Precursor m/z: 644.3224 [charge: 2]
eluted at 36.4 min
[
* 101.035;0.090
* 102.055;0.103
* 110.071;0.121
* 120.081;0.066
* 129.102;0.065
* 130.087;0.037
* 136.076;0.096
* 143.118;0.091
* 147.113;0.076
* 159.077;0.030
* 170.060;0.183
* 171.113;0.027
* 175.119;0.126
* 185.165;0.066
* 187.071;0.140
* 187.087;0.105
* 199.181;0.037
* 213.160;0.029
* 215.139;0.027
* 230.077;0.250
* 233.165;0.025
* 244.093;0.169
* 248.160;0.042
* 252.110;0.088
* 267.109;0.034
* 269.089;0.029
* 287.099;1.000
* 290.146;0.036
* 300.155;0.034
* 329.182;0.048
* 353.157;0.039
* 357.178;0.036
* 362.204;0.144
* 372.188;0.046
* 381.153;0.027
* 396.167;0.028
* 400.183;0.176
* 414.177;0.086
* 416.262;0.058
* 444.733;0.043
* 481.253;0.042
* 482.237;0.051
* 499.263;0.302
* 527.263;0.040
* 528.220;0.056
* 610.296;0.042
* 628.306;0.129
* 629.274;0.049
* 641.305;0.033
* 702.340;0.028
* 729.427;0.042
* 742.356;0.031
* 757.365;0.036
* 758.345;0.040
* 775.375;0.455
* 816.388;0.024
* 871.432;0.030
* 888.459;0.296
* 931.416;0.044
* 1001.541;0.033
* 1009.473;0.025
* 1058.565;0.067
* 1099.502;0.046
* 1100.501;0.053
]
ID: (carb)-GEGLIFEHNTK [very strong, 99%]
Modified residues: carbamylation on the N-terminus | Chemical formula: C56H86N16O19 | Explained intensity: 76% | Protein match: Amino acid transporter heavy chain SLC3A1 (SLC3A1, Q07837) | Protein positions: 643-653 | Species: Homo sapiens | Order not shown by the fragments: none
Peak identities: 147.11 (y1+); 248.16 (y2+); 362.20 (y3+); 499.26 (y4+); 628.31 (y5+); 775.38 (y6+); 888.46 (y7+); 444.73 (y7++); 1001.54 (y8+); 1058.57 (y9+); 101.04 (b1+); 230.08 (b2+); 287.10 (b3+); 400.18 (b4+); 129.10 (y1-H2O+); 130.09 (y1-NH3+); 481.25 (y4-H2O+); 482.24 (y4-NH3+); 610.30 (y5-H2O+); 757.37 (y6-H2O+); 758.35 (y6-NH3+); 871.43 (y7-NH3+); 269.09 (b3-H2O+); 372.19 (a4+); 143.12 (GL-CO internal); 159.08 (EG-CO internal); 171.11 (GL internal); 187.07 (EG internal); 252.11 (HN internal); 267.11 (EH internal); 300.16 (EGL internal); 353.16 (HNT internal); 381.15 (EHN internal); 396.17 (FEH-H2O internal); 414.18 (FEH internal); 527.26 (IFEH internal); 528.22 (FEHN internal); 102.06 (immonium E); 110.07 (immonium H); 120.08 (immonium F)

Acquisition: Sampled organism(s): Homo sapiens. Experimental condition: clinical group: histologically normal; time: adult; material: kidney; extract: basic reversed-phase peptide fractionation; method: basic reversed-phase fractionation, LTQ Orbitrap Velos; fraction: 14. The peptides result from digestion with trypsin. MS2 fragmentation method: HCD.